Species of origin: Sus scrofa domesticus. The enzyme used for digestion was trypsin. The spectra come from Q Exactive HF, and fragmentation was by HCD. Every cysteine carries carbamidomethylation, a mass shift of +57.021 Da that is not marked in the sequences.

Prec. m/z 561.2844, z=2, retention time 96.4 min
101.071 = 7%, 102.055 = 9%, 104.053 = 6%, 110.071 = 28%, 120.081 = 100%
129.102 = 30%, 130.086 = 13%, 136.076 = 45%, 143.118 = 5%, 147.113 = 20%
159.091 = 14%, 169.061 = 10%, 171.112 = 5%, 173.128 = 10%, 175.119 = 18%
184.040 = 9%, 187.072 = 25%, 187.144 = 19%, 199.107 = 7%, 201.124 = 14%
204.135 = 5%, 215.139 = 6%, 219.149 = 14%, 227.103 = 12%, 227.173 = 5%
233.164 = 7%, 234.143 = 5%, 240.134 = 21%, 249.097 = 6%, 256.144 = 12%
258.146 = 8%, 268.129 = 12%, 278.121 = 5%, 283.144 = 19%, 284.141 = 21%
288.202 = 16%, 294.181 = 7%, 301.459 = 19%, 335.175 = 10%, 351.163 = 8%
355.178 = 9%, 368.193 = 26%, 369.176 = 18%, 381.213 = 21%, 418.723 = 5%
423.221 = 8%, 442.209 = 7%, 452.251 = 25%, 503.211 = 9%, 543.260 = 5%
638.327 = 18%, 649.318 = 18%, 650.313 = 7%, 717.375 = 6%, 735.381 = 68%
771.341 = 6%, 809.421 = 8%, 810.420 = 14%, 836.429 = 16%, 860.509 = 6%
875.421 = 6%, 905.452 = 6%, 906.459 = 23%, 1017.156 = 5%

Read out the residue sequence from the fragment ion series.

The precursor has m/z 561.2844 and charge 2+, which gives a neutral mass of 1120.554 Da.

y ladder, starting at 19.018 for water plus a proton, read from the C-terminus:
y1 147.113: +128.095 = K
y2 294.181: +147.068 = F
y3 381.213: +87.032 = S
y4 452.251: +71.038 = A
y5 638.327: +186.076 = W
y6 735.381: +97.054 = P
y7 836.429: +101.048 = T
Last y ion to MH+: 285.13 = a gap, perhaps E + R, or V + W

What the steps support is [gap 285.13]TPWASFK; they leave the rest open.

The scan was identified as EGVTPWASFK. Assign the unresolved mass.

EGV accounts for the 285.13 gap (calc. 285.132).
The whole peptide comes to 1120.555 Da, against 1120.554 measured.

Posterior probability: 99%
Annotation: imm. F 120.08 | y6 735.38 | y1-18 129.10 | y6^2 368.19 | y4 452.25 | b2 187.07 | int(PW) 284.14 | y3 381.21 | y1 147.11 | y5 638.33 | b4-18 369.18 | y7 836.43 | imm. W 159.09 | int(VT) 201.12 | y1-17 130.09 | int(PW-28) 256.14 | b3-18 268.13 | int(VT-28) 173.13 | b2-18 169.06 | int(PWA) 355.18 | a1 102.06 | a3 258.15 | int(PWAS) 442.21 | y2 294.18 | int(TP) 199.11 | y6-18 717.38 | int(TP-28) 171.11 | y7^2 418.72